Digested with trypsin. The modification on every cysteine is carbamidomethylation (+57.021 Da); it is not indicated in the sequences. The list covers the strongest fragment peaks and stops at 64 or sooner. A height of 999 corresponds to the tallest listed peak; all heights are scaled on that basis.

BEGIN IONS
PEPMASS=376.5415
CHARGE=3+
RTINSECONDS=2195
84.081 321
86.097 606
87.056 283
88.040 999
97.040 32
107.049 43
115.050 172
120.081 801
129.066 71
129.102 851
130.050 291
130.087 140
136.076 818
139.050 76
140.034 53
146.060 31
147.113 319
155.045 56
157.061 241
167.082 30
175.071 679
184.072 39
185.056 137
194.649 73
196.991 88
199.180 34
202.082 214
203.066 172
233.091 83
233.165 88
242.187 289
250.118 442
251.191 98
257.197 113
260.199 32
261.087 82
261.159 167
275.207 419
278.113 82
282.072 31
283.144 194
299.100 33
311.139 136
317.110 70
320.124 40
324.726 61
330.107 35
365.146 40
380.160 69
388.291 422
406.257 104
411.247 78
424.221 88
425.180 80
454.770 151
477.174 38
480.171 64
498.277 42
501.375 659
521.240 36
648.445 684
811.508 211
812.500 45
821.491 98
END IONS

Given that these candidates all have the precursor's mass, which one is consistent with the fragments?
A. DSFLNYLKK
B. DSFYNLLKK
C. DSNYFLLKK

C
Number of matched b and y ions: 5 for A, 7 for B and 13 for C.

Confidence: confident
Assigned peaks:
- K-NH3 immonium, 84.08
- L/I immonium, 86.10
- N immonium, 87.06
- a1, 88.04
- F immonium, 120.08
- y1-H2O, 129.10
- y1-NH3, 130.09
- Y immonium, 136.08
- y1, 147.11
- a2, 175.07
- internal-SN-H2O, 184.07
- b2-H2O, 185.06
- y3^2, 194.65
- internal-SN, 202.08
- b2, 203.07
- internal-FL-CO, 233.17
- internal-LK, 242.19
- internal-NY-CO, 250.12
- y4^2, 251.19
- y2-H2O, 257.20
- internal-FL, 261.16
- y2, 275.21
- internal-NY, 278.11
- internal-YF-CO, 283.14
- b3-H2O, 299.10
- internal-YF, 311.14
- b3, 317.11
- y5^2, 324.73
- internal-SNY, 365.15
- y3, 388.29
- y6^2, 406.26
- internal-YFL, 424.22
- internal-NYF, 425.18
- b4, 480.17
- y8-NH3^2, 498.28
- y4, 501.38
- y5, 648.45
- y6, 811.51